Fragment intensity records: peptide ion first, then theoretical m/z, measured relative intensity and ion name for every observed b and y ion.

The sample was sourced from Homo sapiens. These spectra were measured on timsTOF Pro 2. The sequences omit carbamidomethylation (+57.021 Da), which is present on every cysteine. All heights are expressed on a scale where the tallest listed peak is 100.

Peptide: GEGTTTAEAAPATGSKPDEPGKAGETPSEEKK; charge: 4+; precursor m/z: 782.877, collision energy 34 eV
275.208 68 y2
446.188 51 b5
547.236 46 b6
618.273 29 b7
679.352 100 y13^2+
717.378 48 y6
743.873 41 y14^2+
747.316 27 b8
818.353 51 b9
889.390 48 b10
947.468 42 y8
985.987 47 y19^2+
1004.490 59 y9
1091.517 51 b24^2+
1120.556 63 y22^2+

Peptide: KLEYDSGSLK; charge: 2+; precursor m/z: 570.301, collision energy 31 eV
242.186 75 b2
260.197 63 y2
491.282 91 y5
606.309 55 y6
649.319 100 b5
769.373 88 y7
793.373 92 b7
880.405 78 b8
898.415 55 y8
993.489 66 b9
1011.499 70 y9

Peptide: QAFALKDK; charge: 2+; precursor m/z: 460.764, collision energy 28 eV
262.140 38 y2
390.235 100 y3
503.319 86 y4
574.356 76 y5
659.388 46 b6
721.424 52 y6
774.414 29 b7
792.461 44 y7

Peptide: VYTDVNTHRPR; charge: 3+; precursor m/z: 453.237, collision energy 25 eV
263.139 4 b2
272.172 4 y2
283.169 4 y4^2+
333.693 7 y5^2+
364.187 5 b3
390.715 7 y6^2+
428.273 4 y3
440.249 14 y7^2+
479.214 3 b4
497.762 8 y8^2+
548.286 100 y9^2+
565.332 3 y4
629.818 49 y10^2+
666.379 2 y5
780.422 2 y6
879.491 4 y7
994.518 2 y8
1095.565 5 y9

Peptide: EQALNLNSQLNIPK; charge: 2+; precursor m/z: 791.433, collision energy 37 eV
244.166 40 y2
258.108 37 b2
329.146 18 b3
357.250 29 y3
442.230 63 b4
471.293 20 y4
556.273 15 b5
584.377 28 y5
669.357 30 b6
712.435 18 y6
783.400 30 b7
799.467 50 y7
870.432 18 b8
913.510 100 y8
998.490 16 b9
1026.594 39 y9
1111.574 20 b10
1140.637 34 y10
1225.617 4 b11
1253.721 28 y11
1324.758 16 y12
1338.701 4 b12
1435.754 13 b13

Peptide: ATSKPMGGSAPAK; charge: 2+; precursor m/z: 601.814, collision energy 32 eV
315.203 21 y3
386.240 2 y4
388.219 8 b4
473.272 13 y5
485.272 13 b5
530.293 8 y6
587.315 21 y7
616.312 13 b6
673.334 11 b7
718.355 8 y8
730.355 5 b8
815.408 100 y9
817.387 9 b9
888.424 10 b10
943.503 6 y10
985.477 8 b11
1030.535 7 y11
1056.514 9 b12

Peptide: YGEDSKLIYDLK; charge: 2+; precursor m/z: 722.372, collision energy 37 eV
221.092 19 b2
260.197 65 y2
350.135 26 b3
375.224 52 y3
465.162 57 b4
538.287 100 y4
552.194 28 b5
651.371 28 y5
680.289 55 b6
764.455 37 y6
793.373 44 b7
892.550 10 y7
906.457 51 b8
979.582 11 y8
1069.520 23 b9
1094.609 14 y9
1184.547 27 b10
1223.652 17 y10
1280.673 14 y11
1297.631 15 b11

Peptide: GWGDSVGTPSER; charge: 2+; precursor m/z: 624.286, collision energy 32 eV
244.108 20 b2
391.194 29 y3
416.156 64 b4
488.246 25 y4
503.188 33 b5
589.294 18 y5
602.257 28 b6
646.315 100 y6
659.278 8 b7
745.384 67 y7
760.326 15 b8
832.416 90 y8
857.379 10 b9
947.443 16 y9
1004.464 62 y10

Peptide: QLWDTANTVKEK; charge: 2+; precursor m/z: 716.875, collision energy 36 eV
242.150 38 b2
404.250 34 y3
428.229 100 b3
503.319 21 y4
604.366 34 y5
715.341 13 b6
718.409 34 y6
789.446 64 y7
890.494 69 y8
930.432 25 b8
1005.521 44 y9
1029.500 24 b9
1191.600 47 y10
1286.638 16 b11

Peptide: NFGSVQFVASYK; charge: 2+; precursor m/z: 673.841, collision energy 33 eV
310.176 73 y2
397.208 100 y3
406.172 86 b4
468.245 72 y4
567.314 44 y5
633.299 44 b6
714.382 24 y6
780.367 52 b7
842.441 53 y7
941.509 10 y8
1028.541 78 y9
1085.563 72 y10

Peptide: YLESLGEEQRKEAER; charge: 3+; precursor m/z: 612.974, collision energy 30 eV
277.155 17 b2
375.199 5 y3
406.197 14 b3
493.229 7 b4
523.273 7 y8^2+
587.794 6 y9^2+
606.313 5 b5
616.305 19 y10^2+
632.336 14 y5
663.335 6 b6
672.847 18 y11^2+
716.363 37 y12^2+
780.884 100 y13^2+
837.426 25 y14^2+

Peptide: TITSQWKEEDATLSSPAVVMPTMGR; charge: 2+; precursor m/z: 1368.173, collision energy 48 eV
692.322 20 y6
717.357 30 b6
1058.549 39 y10
1103.537 74 b9
1218.564 64 b10
1232.613 33 y12
1345.697 100 y13
1517.781 38 y15

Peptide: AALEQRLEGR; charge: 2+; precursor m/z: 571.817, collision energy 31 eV
232.140 100 y2
256.166 7 b3
361.183 19 y3
474.267 24 y4
513.267 30 b5
669.368 23 b6
911.495 8 b8
968.516 3 b9

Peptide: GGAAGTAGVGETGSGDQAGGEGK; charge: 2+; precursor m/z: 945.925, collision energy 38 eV
314.146 74 b5
390.198 87 y4
447.220 59 y5
486.231 41 b7
518.257 66 y6
543.252 28 b8
642.321 80 b9
699.342 48 b10
828.385 100 b11
905.396 55 y10
929.432 47 b12
962.417 83 y11
1063.465 38 y12
1130.507 38 b15
1249.529 51 y14
1348.598 23 y15
1405.619 43 y16